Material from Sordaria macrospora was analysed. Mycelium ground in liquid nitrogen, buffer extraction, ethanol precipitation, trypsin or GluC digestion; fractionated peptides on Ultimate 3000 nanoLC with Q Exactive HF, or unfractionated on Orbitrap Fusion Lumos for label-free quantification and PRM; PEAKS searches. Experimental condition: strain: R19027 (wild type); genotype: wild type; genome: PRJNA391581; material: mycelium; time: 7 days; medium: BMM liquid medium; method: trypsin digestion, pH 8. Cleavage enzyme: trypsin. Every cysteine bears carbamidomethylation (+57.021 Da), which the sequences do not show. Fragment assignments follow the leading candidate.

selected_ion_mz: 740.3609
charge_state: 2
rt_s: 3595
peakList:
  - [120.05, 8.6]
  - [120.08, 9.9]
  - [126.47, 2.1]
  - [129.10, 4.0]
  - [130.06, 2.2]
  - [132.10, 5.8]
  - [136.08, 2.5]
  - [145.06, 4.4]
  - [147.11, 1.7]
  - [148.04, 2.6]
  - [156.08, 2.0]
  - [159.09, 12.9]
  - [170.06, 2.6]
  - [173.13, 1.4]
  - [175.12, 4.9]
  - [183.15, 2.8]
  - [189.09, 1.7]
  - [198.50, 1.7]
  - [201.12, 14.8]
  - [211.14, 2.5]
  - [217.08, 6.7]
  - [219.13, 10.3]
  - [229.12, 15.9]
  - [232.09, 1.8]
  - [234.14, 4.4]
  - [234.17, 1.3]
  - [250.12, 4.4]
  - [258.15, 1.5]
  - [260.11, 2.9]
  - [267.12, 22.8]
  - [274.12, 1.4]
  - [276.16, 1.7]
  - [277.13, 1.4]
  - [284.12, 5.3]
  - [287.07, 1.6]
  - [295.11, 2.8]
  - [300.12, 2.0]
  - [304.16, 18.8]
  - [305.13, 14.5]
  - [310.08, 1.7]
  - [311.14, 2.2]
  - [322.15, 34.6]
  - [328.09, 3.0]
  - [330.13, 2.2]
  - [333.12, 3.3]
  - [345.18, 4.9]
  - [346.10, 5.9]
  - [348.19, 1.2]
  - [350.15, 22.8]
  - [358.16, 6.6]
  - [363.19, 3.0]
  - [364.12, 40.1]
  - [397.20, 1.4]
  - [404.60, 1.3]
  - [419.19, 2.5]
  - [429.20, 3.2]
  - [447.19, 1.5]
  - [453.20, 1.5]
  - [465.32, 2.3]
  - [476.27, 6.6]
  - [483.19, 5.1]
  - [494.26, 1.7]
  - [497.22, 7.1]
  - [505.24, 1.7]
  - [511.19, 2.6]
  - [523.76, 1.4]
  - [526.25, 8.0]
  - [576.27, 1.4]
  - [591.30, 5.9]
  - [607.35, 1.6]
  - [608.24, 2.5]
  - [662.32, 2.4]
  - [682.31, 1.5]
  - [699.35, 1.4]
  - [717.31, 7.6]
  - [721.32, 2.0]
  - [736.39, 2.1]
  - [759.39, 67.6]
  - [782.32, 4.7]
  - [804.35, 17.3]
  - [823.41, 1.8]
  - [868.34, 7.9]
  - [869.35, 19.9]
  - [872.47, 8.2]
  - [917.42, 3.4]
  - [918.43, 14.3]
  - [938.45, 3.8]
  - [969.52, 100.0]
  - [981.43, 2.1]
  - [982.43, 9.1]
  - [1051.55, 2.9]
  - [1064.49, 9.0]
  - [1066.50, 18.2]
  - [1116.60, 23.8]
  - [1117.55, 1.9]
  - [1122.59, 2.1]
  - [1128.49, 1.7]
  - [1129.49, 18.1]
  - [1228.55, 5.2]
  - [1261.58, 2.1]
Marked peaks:
y1	147.11
y2	234.14
y3	363.19
y4	476.27
y5	591.30
y7	759.39
y8	872.47
y9	969.52
y10	1116.60
b2	217.08
b3	364.12
b4	511.19
b5	608.24
b6	721.32
y1-H2O	129.10
y3-H2O	345.18
b3-CH4SO	300.12
b3-H2O	346.10
b11-H2O	1228.55
a2	189.09
a4	483.19
internal PAD	284.12
internal DLE	358.16
internal ADLE	429.20
internal PLPAD	494.26
internal PADLE	526.25
F immonium	120.08
Interpretation: SEM(+15.99)FPLPADLESK (0.90)
Precursor mass error: +7.4 ppm
Share of listed intensity explained: 44%
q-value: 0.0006
Protein: CENP-V/GFA domain-containing protein (SMACR_01049, A0A8S8ZWY5)
Position in protein: 54-66
Precursor neutral mass: 1478.707 Da
Peptide ends: one end was not made by the enzyme